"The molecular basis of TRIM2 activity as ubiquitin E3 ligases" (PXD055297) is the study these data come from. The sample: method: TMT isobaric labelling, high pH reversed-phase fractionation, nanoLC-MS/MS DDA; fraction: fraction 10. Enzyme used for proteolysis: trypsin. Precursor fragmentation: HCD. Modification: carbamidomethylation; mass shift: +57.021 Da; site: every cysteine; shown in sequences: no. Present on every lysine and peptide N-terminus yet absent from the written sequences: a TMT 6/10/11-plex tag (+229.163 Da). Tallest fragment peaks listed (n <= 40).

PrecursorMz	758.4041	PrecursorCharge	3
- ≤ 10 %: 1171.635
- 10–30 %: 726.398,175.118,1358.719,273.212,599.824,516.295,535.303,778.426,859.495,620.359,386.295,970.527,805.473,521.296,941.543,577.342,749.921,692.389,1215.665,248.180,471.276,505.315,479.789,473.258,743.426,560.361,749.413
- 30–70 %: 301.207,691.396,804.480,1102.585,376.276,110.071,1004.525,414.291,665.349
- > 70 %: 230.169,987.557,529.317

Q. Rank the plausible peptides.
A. YQVAIHQEAPEICEK 0.99

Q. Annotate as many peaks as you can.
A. 110.071 = imm. H, 230.169 = whole tag, 376.276 = y1, 471.276 = b6^2, 505.315 = y2, 521.296 = b2, 535.303 = b7^2, 599.824 = b8^2, 620.359 = b3, 665.349 = y3, 691.396 = b4, 778.426 = y4, 804.480 = b5, 941.543 = b6, 1004.525 = y6

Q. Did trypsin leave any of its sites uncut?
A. Missed sites: 0.